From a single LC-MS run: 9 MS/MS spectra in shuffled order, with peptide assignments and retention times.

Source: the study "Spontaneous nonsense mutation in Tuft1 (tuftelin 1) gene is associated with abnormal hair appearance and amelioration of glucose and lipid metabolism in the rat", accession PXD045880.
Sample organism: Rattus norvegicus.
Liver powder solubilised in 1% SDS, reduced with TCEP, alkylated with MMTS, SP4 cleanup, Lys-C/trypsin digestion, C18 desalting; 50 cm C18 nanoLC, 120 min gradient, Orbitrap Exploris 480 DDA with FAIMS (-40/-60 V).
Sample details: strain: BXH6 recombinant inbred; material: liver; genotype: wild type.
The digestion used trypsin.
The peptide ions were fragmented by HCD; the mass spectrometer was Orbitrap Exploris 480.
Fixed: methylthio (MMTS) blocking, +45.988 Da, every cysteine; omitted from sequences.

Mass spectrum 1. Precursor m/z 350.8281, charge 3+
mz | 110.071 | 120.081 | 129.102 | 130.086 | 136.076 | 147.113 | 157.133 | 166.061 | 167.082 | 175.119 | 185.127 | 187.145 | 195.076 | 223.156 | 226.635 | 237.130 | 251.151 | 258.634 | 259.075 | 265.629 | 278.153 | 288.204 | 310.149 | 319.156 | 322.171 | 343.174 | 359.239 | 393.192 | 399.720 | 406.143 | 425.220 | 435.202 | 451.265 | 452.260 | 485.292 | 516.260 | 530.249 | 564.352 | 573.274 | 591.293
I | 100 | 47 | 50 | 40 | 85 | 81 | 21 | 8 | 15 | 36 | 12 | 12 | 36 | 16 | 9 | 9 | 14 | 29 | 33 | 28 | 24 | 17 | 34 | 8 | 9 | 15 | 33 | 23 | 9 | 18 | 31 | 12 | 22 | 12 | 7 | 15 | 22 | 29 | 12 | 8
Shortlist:
- YEDIHSMR [probable, 95%]
Peak annotations: [(110.071, "Imm-H"), (136.076, "Imm-Y"), (175.119, "y(1)"), (265.629, "y(4)²⁺"), (322.171, "y(5)²⁺"), (393.192, "y(3)"), (435.202, "y(7)-H2O²⁺"), (530.249, "y(4)")]
tR = 25.7 min

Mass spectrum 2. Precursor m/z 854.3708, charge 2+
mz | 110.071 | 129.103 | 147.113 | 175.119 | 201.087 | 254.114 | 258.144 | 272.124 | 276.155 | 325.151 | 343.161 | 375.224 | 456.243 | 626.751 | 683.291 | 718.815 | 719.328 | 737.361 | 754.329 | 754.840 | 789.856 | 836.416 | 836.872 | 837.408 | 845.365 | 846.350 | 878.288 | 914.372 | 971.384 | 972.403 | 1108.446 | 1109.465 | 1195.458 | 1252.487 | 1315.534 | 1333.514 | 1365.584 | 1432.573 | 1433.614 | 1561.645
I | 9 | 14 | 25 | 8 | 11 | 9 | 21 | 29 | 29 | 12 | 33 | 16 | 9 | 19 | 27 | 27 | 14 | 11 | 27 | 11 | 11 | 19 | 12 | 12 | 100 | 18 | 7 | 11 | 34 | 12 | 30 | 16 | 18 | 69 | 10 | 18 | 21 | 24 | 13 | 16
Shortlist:
- EAAALGSHGSCSSEVEK [secure, 99%]
Peak annotations: [(110.071, "Imm-H"), (129.103, "y(1)-H2O"), (147.113, "y(1)"), (201.087, "b(2)"), (254.114, "b(3)-H2O"), (258.144, "y(2)-H2O"), (272.124, "b(3)"), (276.155, "y(2)"), (325.151, "b(4)-H2O"), (343.161, "b(4)"), (375.224, "y(3)"), (456.243, "b(5)"), (626.751, "y(12)²⁺"), (683.291, "y(13)²⁺"), (718.815, "y(14)²⁺"), (737.361, "b(8)"), (754.329, "y(15)²⁺"), (789.856, "y(16)²⁺"), (845.365, "precursor-H2O²⁺"), (914.372, "y(8)"), (971.384, "y(9)"), (1108.446, "y(10)"), (1195.458, "y(11)"), (1252.487, "y(12)"), (1333.514, "b(14)"), (1365.584, "y(13)"), (1432.573, "b(15)"), (1561.645, "b(16)")]
tR = 33.9 min

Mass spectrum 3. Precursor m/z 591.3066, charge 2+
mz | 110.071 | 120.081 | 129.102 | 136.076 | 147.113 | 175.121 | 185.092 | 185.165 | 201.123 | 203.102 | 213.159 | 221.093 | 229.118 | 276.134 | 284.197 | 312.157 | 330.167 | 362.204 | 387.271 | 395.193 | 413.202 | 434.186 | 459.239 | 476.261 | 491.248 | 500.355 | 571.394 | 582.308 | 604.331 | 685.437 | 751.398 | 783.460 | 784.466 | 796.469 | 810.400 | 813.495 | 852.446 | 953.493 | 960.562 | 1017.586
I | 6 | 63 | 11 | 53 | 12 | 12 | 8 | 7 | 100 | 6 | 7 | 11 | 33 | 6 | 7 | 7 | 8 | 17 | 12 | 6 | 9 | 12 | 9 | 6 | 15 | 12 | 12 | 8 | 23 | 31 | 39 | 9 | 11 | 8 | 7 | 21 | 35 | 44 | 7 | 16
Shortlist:
- DLTTFLESQK [secure, 99%]
Peak annotations: [(120.081, "Imm-F"), (129.102, "y(1)-H2O"), (147.113, "y(1)"), (185.092, "int TT-H2O"), (201.123, "a(2)"), (203.102, "int TT"), (229.118, "b(2)"), (312.157, "b(3)-H2O"), (330.167, "b(3)"), (362.204, "y(3)"), (413.202, "b(4)-H2O"), (491.248, "y(4)"), (604.331, "y(5)"), (751.398, "y(6)"), (852.446, "y(7)"), (953.493, "y(8)")]
tR = 86.8 min

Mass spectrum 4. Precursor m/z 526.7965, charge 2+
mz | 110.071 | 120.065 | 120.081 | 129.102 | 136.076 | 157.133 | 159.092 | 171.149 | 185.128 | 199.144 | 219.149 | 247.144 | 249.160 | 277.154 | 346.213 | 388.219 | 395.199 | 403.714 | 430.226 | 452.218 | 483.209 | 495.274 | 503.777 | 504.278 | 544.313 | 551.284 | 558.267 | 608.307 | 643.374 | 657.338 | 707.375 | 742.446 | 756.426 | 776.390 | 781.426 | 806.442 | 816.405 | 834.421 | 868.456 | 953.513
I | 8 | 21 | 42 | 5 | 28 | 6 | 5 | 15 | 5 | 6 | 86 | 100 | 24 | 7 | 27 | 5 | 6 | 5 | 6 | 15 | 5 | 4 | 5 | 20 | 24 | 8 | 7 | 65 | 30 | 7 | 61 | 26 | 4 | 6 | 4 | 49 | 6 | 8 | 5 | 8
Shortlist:
- VFVVGVGM(ox)TK [secure, 99%]
Peak annotations: [(120.081, "Imm-F"), (129.102, "y(1)-H2O"), (171.149, "int VV-CO"), (199.144, "int VV"), (219.149, "a(2)"), (247.144, "b(2)"), (346.213, "b(3)"), (388.219, "y(4)-CH4SO"), (395.199, "y(3)"), (452.218, "y(4)"), (551.284, "y(5)"), (608.307, "y(6)"), (643.374, "y(7)-CH4SO"), (707.375, "y(7)"), (742.446, "y(8)-CH4SO"), (806.442, "y(8)"), (953.513, "y(9)")]
tR = 53.2 min

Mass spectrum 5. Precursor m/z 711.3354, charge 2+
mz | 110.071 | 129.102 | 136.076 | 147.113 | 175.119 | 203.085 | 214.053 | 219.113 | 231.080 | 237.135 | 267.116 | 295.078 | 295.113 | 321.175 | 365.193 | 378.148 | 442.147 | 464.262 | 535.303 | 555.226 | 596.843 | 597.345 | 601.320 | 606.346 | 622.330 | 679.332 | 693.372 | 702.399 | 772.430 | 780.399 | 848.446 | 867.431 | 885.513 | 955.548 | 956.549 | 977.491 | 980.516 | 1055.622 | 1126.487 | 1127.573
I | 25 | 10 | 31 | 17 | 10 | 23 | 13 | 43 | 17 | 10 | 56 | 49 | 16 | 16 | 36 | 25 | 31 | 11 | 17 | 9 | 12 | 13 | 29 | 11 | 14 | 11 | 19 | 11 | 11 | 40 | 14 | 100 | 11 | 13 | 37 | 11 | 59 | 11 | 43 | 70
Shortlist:
- M(ox)M(ox)FLSSATAFQR [secure, 99%]
Peak annotations: [(175.119, "y(1)"), (231.080, "b(2)-CH4SO"), (295.078, "b(2)"), (378.148, "b(3)-CH4SO"), (442.147, "b(3)"), (555.226, "b(4)"), (622.330, "y(5)"), (679.332, "precursor-CH4SO²⁺"), (693.372, "y(6)"), (780.399, "y(7)"), (867.431, "y(8)"), (980.516, "y(9)")]
Probable co-eluting peptide: YMCENQATISSK, 2+, precursor 710.80. Ions: y(1) 147.113, b(2) 295.113, y(3) 321.175, y(6) 606.346, y(8) 848.446, y(9) 977.491, y(10) 1126.487
tR = 63.5 min

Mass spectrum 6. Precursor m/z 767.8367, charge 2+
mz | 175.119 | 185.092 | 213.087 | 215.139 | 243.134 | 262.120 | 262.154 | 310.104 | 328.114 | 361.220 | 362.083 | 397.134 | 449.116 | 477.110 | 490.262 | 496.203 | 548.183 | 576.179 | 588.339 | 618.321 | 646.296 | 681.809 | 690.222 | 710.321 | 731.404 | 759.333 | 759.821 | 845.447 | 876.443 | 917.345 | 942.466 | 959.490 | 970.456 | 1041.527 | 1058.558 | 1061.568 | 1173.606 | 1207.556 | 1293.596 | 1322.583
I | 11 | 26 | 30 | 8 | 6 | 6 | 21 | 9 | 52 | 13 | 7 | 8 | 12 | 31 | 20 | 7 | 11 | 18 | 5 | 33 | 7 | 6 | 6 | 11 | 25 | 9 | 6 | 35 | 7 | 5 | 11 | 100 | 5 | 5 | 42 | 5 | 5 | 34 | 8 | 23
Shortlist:
- DPDCVNNLQEVSR [secure, 99%]
Peak annotations: [(175.119, "y(1)"), (185.092, "a(2)"), (213.087, "b(2)"), (262.154, "y(2)"), (310.104, "b(3)-H2O"), (328.114, "b(3)"), (361.220, "y(3)"), (362.083, "int PDC"), (449.116, "a(4)"), (477.110, "b(4)"), (490.262, "y(4)"), (548.183, "a(5)"), (576.179, "b(5)"), (618.321, "y(5)"), (690.222, "b(6)"), (710.321, "y(12)²⁺"), (731.404, "y(6)"), (845.447, "y(7)"), (917.345, "b(8)"), (942.466, "y(8)-NH3"), (959.490, "y(8)"), (1041.527, "y(9)-NH3"), (1058.558, "y(9)"), (1207.556, "y(10)"), (1322.583, "y(11)")]
tR = 68.6 min

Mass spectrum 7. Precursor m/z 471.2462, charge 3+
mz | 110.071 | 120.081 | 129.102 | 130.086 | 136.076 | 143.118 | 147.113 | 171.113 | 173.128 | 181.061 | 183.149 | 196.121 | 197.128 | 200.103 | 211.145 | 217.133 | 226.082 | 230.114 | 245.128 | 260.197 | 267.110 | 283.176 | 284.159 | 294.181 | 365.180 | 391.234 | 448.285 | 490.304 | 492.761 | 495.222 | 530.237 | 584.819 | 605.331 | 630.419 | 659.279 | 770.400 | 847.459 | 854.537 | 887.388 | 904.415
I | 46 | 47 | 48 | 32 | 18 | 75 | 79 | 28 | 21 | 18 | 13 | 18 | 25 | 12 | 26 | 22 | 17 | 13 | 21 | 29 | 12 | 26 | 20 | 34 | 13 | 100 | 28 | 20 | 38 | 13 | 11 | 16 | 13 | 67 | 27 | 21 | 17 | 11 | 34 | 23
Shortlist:
- ENALHELDVPFK [secure, 99%]
Peak annotations: [(110.071, "Imm-H"), (120.081, "Imm-F"), (129.102, "y(1)-H2O"), (130.086, "y(1)-NH3"), (147.113, "y(1)"), (196.121, "y(3)²⁺"), (197.128, "int VP"), (217.133, "int PF-CO"), (226.082, "b(2)-H2O"), (245.128, "int PF"), (267.110, "int HE"), (294.181, "y(2)"), (391.234, "y(3)"), (490.304, "y(4)"), (492.761, "y(8)²⁺"), (495.222, "int HELD"), (584.819, "y(10)²⁺"), (605.331, "y(5)"), (847.459, "y(7)"), (904.415, "b(8)-H2O")]
tR = 69.4 min

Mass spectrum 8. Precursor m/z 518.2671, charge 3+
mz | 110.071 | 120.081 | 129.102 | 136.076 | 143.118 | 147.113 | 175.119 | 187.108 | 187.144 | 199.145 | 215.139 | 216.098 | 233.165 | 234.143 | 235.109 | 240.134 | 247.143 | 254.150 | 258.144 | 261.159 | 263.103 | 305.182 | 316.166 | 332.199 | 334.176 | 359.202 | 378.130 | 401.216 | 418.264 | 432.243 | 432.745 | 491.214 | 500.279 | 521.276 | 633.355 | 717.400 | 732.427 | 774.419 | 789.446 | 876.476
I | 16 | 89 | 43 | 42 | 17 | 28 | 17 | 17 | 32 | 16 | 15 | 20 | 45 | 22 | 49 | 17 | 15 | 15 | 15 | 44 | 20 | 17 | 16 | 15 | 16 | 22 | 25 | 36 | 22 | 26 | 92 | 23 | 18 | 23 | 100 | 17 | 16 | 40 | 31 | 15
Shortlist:
- IFDDVSSGVSQLASK [secure, 99%]
Peak annotations: [(120.081, "Imm-F"), (129.102, "y(1)-H2O"), (147.113, "y(1)"), (233.165, "a(2)"), (234.143, "y(2)"), (261.159, "b(2)"), (305.182, "y(3)"), (378.130, "int FDD"), (418.264, "y(4)"), (491.214, "b(4)"), (633.355, "y(6)"), (732.427, "y(7)"), (789.446, "y(8)"), (876.476, "y(9)")]
tR = 78.1 min

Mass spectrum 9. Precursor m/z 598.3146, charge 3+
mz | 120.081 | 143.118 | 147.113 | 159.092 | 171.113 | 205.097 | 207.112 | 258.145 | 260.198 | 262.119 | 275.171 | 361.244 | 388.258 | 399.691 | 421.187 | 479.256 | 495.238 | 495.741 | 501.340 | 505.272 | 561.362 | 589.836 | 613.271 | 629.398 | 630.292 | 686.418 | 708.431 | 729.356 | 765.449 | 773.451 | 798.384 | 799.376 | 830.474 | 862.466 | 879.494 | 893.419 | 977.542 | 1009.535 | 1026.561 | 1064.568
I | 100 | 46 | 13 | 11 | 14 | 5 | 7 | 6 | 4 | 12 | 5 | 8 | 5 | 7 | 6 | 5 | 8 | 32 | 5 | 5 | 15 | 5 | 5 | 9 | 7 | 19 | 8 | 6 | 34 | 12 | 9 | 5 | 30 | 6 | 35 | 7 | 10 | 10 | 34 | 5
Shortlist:
- WSIENVSFGSGGALLQK [secure, 99%]
Peak annotations: [(120.081, "Imm-F"), (147.113, "y(1)"), (159.092, "Imm-W"), (205.097, "int FG"), (258.145, "y(2)-NH3"), (275.171, "y(2)"), (388.258, "y(3)"), (501.340, "y(4)"), (629.398, "y(6)"), (630.292, "b(5)"), (686.418, "y(7)"), (729.356, "b(6)"), (773.451, "y(8)"), (798.384, "b(7)-H2O"), (830.474, "y(9)"), (977.542, "y(10)"), (1064.568, "y(11)")]
Probable co-eluting peptide: GIFNGFSITLK, 2+, precursor 598.84. Ions: b(2) 171.113, y(2) 260.198, y(3) 361.244, y(5) 561.362, y(6) 708.431, y(7) 765.449, y(8) 879.494, y(9) 1026.561
tR = 100.2 min